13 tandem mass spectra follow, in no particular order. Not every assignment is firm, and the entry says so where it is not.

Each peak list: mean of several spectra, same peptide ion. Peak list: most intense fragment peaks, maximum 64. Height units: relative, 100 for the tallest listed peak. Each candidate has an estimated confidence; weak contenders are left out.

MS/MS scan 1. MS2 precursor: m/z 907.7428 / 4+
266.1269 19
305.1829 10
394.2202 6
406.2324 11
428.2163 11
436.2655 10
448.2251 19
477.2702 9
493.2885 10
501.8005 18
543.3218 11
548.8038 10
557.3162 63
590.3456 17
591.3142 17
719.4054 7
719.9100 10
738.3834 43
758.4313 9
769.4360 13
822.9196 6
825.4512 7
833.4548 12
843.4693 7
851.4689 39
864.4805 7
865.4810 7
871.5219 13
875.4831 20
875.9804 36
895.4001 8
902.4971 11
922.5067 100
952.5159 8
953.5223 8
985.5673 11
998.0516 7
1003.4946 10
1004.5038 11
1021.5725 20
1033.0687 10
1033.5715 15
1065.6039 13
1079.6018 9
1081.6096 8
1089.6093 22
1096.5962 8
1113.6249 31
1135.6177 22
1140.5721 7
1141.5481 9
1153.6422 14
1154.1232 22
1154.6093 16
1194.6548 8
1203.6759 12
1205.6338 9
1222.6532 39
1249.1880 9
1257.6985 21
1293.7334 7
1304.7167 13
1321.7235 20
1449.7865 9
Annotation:
ion	m/z
y9	922.5067
y7	738.3834
y12	1222.6532
y8	851.4689
y11	1135.6177
b22 2+	1154.1232
y25 2+	1257.6985
y10	1021.5725
y13	1321.7235
b2	266.1269
y6	591.3142
b5	590.3456
b22 2+ isotope	1154.6093
b20 2+	1033.5715
b8	871.5219
b15 2+	769.4360
b23 2+	1203.6759
y8-H2O	833.4548
y4	406.2324
int ALN[Deamidated]Q	428.2163
y3	305.1829
b8 2+	436.2655
b14 2+	719.9100
b10-H2O 2+	548.8038
y14	1449.7865
y12-NH3	1205.6338
b7	758.4313
y5	477.2702
y25-NH3 2+	1249.1880
b18-H2O 2+	953.5223
b10-H2O	1096.5962
b19 2+	998.0516
b16-NH3 2+	825.4512
b3	394.2202
Suggested sequence: HQKPVPALN[Deamidated]QPGGIVEKEAAIQVSNVAIFNATTGK
Estimated confidence: medium
Lower-ranked matches: HQKPVPALNQPGGIVEKEAAIQ[Deamidated]VSNVAIFNATTGK, very low
Localization is not certain.

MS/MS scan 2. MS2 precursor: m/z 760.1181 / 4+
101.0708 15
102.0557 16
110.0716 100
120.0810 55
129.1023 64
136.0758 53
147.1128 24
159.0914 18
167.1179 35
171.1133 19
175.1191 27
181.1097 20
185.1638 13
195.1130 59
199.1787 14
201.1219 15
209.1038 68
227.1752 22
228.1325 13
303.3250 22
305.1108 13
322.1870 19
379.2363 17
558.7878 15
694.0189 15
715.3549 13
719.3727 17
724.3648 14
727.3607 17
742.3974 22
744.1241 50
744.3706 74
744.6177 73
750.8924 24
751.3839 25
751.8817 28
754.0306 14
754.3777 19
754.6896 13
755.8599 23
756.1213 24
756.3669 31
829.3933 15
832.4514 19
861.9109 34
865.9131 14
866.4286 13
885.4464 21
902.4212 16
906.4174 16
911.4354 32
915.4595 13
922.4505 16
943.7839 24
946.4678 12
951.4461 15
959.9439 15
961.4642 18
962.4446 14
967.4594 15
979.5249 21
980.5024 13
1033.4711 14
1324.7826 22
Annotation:
ion	m/z
H immonium	110.0716
precursor-CH4SO 4+ isotope	744.3706
precursor-CH4SO 4+ 2nd isotope	744.6177
b2	209.1038
F immonium	120.0810
precursor-CH4SO 4+	744.1241
precursor-NH3 4+ 2nd isotope	756.3669
y1	175.1191
precursor-NH3 4+ isotope	756.1213
y24 3+	943.7839
precursor-NH3 4+	755.8599
y8	979.5249
a2	181.1097
b3	322.1870
y7	832.4514
b17 2+	961.4642
y6	719.3727
E immonium	102.0557
b23 3+	902.4212
y25 3+	967.4594
y16-NH3 2+	951.4461
y9 2+	558.7878
y16 2+	959.9439
y17 2+	1033.4711
y12 2+	715.3549
Suggested sequence: HAIVAITEHM[Oxidation]C[Carbamidomethyl]DVDELAHFIEKETGR
Estimated confidence: fairly high

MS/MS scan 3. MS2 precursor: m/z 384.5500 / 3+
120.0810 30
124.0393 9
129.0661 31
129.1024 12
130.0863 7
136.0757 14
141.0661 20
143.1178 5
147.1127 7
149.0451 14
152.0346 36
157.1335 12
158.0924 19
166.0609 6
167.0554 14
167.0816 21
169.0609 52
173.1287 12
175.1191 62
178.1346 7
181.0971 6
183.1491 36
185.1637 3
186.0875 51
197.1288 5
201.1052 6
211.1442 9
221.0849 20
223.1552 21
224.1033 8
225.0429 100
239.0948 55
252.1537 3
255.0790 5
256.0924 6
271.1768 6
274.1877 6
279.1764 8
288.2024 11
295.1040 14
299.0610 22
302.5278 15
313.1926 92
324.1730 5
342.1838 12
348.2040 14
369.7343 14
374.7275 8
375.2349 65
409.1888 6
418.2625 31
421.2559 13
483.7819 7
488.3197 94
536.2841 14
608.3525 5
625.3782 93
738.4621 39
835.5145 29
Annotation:
ion	m/z
y4	488.3197
y5	625.3782
y5 2+	313.1926
y3	375.2349
y1	175.1191
b2-NH3	169.0609
b2	186.0875
y6	738.4621
int PL-CO	183.1491
y7 2+	418.2625
y7	835.5145
a2	158.0924
y6 2+	369.7343
int PLH	348.2040
int MPL	342.1838
y2	288.2024
int PL	211.1442
y7 3+	279.1764
y8 2+	483.7819
y2-NH3	271.1768
y5-NH3	608.3525
Suggested sequence: GQMPLHISLR
Estimated confidence: high

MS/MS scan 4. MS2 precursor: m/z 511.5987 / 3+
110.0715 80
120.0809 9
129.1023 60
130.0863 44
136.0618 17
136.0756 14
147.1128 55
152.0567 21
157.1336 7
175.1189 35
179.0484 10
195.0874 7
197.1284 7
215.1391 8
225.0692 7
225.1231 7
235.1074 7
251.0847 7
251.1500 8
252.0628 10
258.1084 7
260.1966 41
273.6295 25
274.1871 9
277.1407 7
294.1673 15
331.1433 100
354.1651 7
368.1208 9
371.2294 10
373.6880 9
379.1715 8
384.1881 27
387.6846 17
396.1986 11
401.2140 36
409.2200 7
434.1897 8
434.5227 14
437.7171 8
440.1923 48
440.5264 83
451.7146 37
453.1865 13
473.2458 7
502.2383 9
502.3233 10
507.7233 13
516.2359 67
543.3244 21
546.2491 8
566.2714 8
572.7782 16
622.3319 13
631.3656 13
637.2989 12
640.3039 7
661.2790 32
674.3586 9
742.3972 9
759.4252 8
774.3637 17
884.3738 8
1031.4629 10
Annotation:
ion	m/z
b5 2+	331.1433
H immonium	110.0715
b8 2+	516.2359
y1-H2O	129.1023
y1	147.1128
y1-NH3	130.0863
y2	260.1966
b7 2+	451.7146
b5	661.2790
b4 2+	273.6295
b6	774.3637
b6 2+	387.6846
b9 2+	572.7782
b2	294.1673
b8-NH3 2+	507.7233
y5	631.3656
b10 2+	637.2989
b8	1031.4629
y3-H2O	371.2294
y4	502.3233
y6-NH3	742.3972
int HDD	368.1208
y6	759.4252
b6-NH3 2+	379.1715
b4	546.2491
b2-NH3	277.1407
int QE	258.1084
Suggested sequence: HRHDDLQELELK
Estimated confidence: high

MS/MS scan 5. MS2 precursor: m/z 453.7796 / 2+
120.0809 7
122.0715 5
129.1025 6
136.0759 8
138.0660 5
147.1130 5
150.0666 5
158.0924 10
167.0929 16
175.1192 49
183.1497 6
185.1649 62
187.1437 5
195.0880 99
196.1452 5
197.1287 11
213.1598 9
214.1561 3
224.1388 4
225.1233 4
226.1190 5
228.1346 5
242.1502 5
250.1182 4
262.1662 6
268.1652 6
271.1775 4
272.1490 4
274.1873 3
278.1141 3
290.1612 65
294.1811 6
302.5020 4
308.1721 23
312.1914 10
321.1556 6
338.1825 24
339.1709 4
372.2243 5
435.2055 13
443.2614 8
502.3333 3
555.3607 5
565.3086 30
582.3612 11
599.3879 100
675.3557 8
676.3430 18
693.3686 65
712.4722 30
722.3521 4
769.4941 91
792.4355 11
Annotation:
ion	m/z
y5	599.3879
b2	195.0880
y7	769.4941
b3-H2O	290.1612
y1	175.1192
y6	712.4722
b3	308.1721
a2	167.0929
y5-NH3	582.3612
y1-NH3	158.0924
int PLT	312.1914
int PLT-H2O	294.1811
int GLP	268.1652
y3-NH3	372.2243
y2-NH3	271.1775
y4	502.3333
Suggested sequence: HGLPLTLR
Estimated confidence: high

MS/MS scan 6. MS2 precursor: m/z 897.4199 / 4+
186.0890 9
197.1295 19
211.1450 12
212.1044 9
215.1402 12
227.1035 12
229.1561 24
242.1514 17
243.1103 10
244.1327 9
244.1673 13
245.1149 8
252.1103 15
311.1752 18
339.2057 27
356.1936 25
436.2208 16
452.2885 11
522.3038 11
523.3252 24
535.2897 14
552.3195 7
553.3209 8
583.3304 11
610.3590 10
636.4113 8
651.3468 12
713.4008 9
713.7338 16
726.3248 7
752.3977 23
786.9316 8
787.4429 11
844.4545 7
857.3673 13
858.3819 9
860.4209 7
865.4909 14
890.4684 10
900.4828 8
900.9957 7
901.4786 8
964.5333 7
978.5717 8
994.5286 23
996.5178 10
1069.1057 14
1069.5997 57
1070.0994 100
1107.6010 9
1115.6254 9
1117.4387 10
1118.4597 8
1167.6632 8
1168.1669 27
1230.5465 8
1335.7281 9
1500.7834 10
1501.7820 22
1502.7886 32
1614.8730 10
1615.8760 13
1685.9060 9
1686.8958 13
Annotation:
ion	m/z
y6	752.3977
y8	994.5286
b2	252.1103
y7	865.4909
b7	857.3673
y5	651.3468
y4	522.3038
b9	1117.4387
y11	1335.7281
b7 isotope	858.3819
y9	1107.6010
b9 isotope	1118.4597
b10	1230.5465
b6	726.3248
Suggested sequence: HNPEFTMMELYM[Oxidation]AYADYKDLIELTESLFR
Estimated confidence: fairly high

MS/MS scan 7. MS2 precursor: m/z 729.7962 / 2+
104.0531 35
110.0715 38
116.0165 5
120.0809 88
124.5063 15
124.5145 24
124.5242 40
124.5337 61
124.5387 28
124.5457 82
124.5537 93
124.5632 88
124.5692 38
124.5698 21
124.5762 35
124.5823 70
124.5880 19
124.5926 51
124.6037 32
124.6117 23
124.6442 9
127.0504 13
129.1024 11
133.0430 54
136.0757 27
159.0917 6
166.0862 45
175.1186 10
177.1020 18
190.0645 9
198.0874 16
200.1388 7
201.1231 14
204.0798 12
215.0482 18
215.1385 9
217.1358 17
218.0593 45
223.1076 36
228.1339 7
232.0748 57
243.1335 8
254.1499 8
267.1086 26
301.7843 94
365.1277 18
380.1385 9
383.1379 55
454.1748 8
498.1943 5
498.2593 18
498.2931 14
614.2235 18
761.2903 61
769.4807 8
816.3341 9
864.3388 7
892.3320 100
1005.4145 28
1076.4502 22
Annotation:
ion	m/z
b7	892.3320
F immonium	120.0809
b6	761.2903
y3	383.1379
C(cam) immonium	133.0430
y1	166.0862
H immonium	110.0715
y2	223.1076
M immonium	104.0531
b8	1005.4145
b2	267.1086
b9	1076.4502
b5	614.2235
y3-H2O	365.1277
b3-H2O	380.1385
y4	454.1748
a7	864.3388
Suggested sequence: HEMSEFMIAC[Carbamidomethyl]GF
Estimated confidence: high

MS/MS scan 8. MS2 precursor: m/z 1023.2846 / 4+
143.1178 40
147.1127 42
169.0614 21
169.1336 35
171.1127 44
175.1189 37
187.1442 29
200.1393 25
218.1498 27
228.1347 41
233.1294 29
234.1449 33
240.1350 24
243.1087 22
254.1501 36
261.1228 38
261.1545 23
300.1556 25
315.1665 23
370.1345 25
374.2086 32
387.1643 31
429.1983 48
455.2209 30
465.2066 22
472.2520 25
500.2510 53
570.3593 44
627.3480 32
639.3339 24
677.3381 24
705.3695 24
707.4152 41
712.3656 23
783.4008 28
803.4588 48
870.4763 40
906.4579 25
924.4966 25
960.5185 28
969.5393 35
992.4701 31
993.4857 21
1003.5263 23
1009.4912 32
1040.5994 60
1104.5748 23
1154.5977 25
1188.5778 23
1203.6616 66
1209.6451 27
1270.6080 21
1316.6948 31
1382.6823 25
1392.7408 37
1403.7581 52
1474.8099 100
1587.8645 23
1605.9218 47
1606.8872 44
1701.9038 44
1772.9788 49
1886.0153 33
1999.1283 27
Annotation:
ion	m/z
y17-H2O	1772.9788
y15 2+	803.4588
b4	429.1983
y15	1605.9218
b2	171.1127
y1	147.1127
a2	143.1178
y13-NH3	1392.7408
int VGP	254.1501
b10	1009.4912
b10-NH3	992.4701
y7	783.4008
y11	1209.6451
y2	218.1498
y18 2+	924.4966
b3	300.1556
y23 2+	1154.5977
y2-H2O	200.1393
y6	712.3656
y20 2+	1003.5263
y15-H2O	1587.8645
int GGQ	243.1087
b10-NH3 isotope	993.4857
Suggested sequence: GIEEVGPNNVP[Oxidation]YIVATITSNSAGGQPVSLANLKAMYSIAK
Estimated confidence: fairly high

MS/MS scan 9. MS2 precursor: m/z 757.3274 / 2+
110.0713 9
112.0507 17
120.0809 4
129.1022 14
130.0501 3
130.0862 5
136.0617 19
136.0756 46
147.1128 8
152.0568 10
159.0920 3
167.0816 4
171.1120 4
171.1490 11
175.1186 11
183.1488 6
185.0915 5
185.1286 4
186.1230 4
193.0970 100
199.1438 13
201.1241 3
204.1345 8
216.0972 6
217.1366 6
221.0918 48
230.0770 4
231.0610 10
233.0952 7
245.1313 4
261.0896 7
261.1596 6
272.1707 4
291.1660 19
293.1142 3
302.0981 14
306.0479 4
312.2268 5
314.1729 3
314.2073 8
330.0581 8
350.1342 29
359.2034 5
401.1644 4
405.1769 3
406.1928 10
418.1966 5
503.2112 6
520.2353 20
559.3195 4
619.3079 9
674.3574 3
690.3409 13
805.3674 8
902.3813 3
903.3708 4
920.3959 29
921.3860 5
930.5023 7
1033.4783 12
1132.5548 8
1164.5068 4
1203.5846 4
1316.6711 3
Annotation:
ion	m/z
a2	193.0970
b2	221.0918
Y immonium	136.0756
b3	350.1342
y9	920.3959
y5	520.2353
y3	291.1660
int N[Deamidated]DA	302.0981
y1-H2O	129.1022
y7	690.3409
y10	1033.4783
int N[Deamidated]D	231.0610
y4	406.1928
y6	619.3079
y2	204.1345
y1	147.1128
y8	805.3674
int EM-CO	233.0952
int EM	261.0896
int ML-CO	217.1366
y5-NH3	503.2112
y9 isotope	921.3860
y1-NH3	130.0862
int ND	230.0770
int N[Deamidated]DAV	401.1644
y9-NH3	903.3708
int AV	171.1120
int ML	245.1313
y2-H2O	186.1230
int YE	293.1142
y9-H2O	902.3813
Suggested sequence: GYEMLN[Deamidated]DAVNDSGK
Estimated confidence: high

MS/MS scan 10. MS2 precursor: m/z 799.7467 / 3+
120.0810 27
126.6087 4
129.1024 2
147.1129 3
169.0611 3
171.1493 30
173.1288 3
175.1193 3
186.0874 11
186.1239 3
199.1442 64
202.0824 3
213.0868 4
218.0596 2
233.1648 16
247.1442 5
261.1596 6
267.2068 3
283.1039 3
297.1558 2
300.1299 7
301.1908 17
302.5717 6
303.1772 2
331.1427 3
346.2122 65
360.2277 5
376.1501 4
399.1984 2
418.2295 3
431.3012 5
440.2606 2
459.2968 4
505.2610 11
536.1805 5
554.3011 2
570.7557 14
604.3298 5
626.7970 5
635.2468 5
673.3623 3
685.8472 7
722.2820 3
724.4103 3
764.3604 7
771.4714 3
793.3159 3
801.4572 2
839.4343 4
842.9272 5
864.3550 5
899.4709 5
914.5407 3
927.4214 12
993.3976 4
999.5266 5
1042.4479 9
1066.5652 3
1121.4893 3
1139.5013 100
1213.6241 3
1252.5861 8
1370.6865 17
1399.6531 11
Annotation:
ion	m/z
y11	1370.6865
b2	186.0874
y11 2+	685.8472
y14 2+	842.9272
y15 2+	899.4709
y17 2+	999.5266
b2-NH3	169.0611
y1	175.1193
b3-H2O	283.1039
y5	673.3623
y7	914.5407
y2	303.1772
y6	801.4572
Suggested sequence: GQN[Deamidated]VTVISNLPEDDIKQLEQR
Estimated confidence: fairly high
Lower-ranked matches: GQNVTVISN[Deamidated]LPEDDIKQLEQR, very low
Localization is not certain.

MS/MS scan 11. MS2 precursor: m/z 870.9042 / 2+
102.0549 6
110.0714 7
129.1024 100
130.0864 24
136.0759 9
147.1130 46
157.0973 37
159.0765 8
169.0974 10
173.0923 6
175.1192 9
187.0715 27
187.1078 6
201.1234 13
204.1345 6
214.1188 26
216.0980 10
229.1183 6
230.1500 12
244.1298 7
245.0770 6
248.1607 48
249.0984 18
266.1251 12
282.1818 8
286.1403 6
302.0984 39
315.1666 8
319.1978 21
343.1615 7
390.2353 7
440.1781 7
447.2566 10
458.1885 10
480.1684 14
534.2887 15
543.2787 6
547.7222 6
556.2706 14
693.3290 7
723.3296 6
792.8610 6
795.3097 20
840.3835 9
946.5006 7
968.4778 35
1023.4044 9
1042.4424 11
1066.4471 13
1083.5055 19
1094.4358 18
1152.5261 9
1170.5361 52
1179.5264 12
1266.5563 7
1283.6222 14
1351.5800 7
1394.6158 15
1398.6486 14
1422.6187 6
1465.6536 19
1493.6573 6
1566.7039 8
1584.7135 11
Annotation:
ion	m/z
a2	129.1024
y13	1170.5361
y2	248.1607
y1	147.1130
int GED	302.0984
b2	157.0973
int GE	187.0715
b3	214.1188
y1-NH3	130.0864
y3	319.1978
b8	795.3097
y12	1083.5055
a17	1465.6536
b12	1094.4358
a16	1394.6158
y6	534.2887
y15	1398.6486
y14	1283.6222
int IS	201.1234
a12	1066.4471
y2-H2O	230.1500
y17	1584.7135
int SGA	216.0980
y5	447.2566
b5	458.1885
y13-H2O	1152.5261
b11	1023.4044
int GE-CO	159.0765
a4	315.1666
y17-H2O	1566.7039
int AAT	244.1298
b5-H2O	440.1781
b4	343.1615
y4	390.2353
y11	946.5006
b15	1351.5800
int DI	229.1183
b16	1422.6187
y17 2+	792.8610
int ED	245.0770
int VGE	286.1403
int AT	173.0923
E immonium	102.0549
b17	1493.6573
Suggested sequence: GVGEDISDGGNAISGAATK and a sodium ion in place of a proton (+21.982 Da), position not fixed by the fragments
Estimated confidence: high

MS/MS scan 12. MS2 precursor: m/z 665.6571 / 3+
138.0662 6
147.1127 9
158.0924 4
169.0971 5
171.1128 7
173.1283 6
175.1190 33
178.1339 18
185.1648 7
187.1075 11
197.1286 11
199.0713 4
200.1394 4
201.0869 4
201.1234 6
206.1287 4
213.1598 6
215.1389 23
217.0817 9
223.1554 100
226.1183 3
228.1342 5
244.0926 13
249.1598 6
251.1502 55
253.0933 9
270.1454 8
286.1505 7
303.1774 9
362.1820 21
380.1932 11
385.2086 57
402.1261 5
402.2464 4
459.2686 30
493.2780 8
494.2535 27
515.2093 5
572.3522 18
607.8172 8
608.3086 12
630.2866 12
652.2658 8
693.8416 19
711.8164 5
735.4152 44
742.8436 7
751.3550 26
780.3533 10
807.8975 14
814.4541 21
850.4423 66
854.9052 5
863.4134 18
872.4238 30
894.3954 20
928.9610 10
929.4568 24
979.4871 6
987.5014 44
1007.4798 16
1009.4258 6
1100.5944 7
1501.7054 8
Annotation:
ion	m/z
a2	223.1554
y7	850.4423
b2	251.1502
y6	735.4152
y8	987.5014
y1	175.1190
y4	459.2686
y8 2+	494.2535
y16 2+	929.4568
b3-H2O	362.1820
y5	572.3522
b5	608.3086
b3	380.1932
b7	780.3533
y2	303.1774
int HD	253.0933
b4	493.2780
y13-H2O 2+	742.8436
int LG	171.1128
y9	1100.5944
y2-NH3	286.1505
int VQ	228.1342
y3	402.2464
int VQ-CO	200.1394
y1-NH3	158.0924
Suggested sequence: HIEIN[Deamidated]GDN[Deamidated]LHDYLGVQR
Estimated confidence: high

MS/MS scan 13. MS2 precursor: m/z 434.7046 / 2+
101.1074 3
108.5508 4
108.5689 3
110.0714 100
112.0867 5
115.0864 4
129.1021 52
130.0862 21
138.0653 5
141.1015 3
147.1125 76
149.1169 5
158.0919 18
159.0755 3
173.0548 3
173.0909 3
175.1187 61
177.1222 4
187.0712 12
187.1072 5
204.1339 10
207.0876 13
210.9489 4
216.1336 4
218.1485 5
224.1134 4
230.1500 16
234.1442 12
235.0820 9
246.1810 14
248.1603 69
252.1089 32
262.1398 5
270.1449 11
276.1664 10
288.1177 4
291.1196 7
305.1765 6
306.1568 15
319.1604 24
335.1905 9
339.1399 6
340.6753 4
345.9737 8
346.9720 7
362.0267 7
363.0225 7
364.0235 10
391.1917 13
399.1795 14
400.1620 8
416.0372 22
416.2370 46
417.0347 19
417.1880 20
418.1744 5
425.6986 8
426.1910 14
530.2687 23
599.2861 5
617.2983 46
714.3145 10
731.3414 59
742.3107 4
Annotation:
ion	m/z
H immonium	110.0714
y1	175.1187
y7	731.3414
y6	617.2983
b2	252.1089
y5	530.2687
y1-NH3	158.0919
precursor-NH3 2+	426.1910
y7-NH3	714.3145
b2-NH3	235.0820
precursor-H2O 2+	425.6986
b3	339.1399
y6-H2O	599.2861
R-NH3 immonium	112.0867
a2	224.1134
Suggested sequence: HNSPSGNR
Estimated confidence: high

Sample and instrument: The biological source of the sample is Escherichia coli. Peptides were fragmented with HCD.